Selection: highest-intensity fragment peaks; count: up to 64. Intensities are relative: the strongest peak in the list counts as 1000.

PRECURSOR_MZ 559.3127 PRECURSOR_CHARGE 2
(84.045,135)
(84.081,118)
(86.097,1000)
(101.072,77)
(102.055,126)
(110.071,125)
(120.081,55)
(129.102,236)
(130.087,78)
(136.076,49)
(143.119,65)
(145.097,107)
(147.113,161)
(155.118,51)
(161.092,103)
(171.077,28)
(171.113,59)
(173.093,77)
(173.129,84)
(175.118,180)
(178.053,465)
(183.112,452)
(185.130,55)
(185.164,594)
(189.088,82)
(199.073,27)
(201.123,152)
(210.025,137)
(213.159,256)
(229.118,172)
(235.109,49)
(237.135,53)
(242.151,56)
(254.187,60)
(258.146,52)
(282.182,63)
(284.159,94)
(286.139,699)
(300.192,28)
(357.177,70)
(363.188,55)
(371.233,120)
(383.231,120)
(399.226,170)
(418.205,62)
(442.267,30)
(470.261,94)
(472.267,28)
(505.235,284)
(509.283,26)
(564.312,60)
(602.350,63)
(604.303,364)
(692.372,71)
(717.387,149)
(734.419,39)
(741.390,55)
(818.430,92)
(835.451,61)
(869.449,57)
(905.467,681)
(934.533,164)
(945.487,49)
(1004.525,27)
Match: LVSTLVSGADR
Confidence: confident
Modifications: none
Theoretical neutral mass: 1116.6139 Da
Matched intensity: 44%
Cleavages seen: 8 of 10
Source protein: ABC transporter substrate-binding protein (RAM_16085, A0A9R0NW27)
Position in protein: 393-403
Labelled peaks:
(84.045,135) (none)
(84.081,118) (none)
(86.097,1000) (L/I immonium)
(101.072,77) (none)
(102.055,126) (none)
(110.071,125) (none)
(120.081,55) (none)
(129.102,236) (none)
(130.087,78) (none)
(136.076,49) (none)
(143.119,65) (none)
(145.097,107) (none)
(147.113,161) (none)
(155.118,51) (none)
(161.092,103) (internal-ST-CO)
(171.077,28) (internal-ST-H2O)
(171.113,59) (none)
(173.093,77) (none)
(173.129,84) (none)
(175.118,180) (y_1)
(178.053,465) (none)
(183.112,452) (none)
(185.130,55) (none)
(185.164,594) (a_2)
(189.088,82) (internal-ST)
(199.073,27) (none)
(201.123,152) (none)
(210.025,137) (none)
(213.159,256) (b_2)
(229.118,172) (none)
(235.109,49) (none)
(237.135,53) (none)
(242.151,56) (none)
(254.187,60) (none)
(258.146,52) (none)
(282.182,63) (b_3-H2O)
(284.159,94) (none)
(286.139,699) (none)
(300.192,28) (b_3)
(357.177,70) (none)
(363.188,55) (none)
(371.233,120) (none)
(383.231,120) (b_4-H2O)
(399.226,170) (none)
(418.205,62) (y_4)
(442.267,30) (none)
(470.261,94) (none)
(472.267,28) (none)
(505.235,284) (y_5)
(509.283,26) (none)
(564.312,60) (none)
(602.350,63) (none)
(604.303,364) (y_6)
(692.372,71) (none)
(717.387,149) (y_7)
(734.419,39) (none)
(741.390,55) (none)
(818.430,92) (y_8)
(835.451,61) (none)
(869.449,57) (none)
(905.467,681) (y_9)
(934.533,164) (none)
(945.487,49) (none)
(1004.525,27) (y_10)

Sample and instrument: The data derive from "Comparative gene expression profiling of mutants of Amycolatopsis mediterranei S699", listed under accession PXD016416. Species sampled: Amycolatopsis mediterranei S699. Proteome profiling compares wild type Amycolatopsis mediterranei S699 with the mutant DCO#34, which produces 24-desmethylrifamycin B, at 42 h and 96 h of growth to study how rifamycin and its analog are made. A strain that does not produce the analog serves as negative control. Conditions of this sample: material: cells. The sample was digested using trypsin. Acquired on Q Exactive.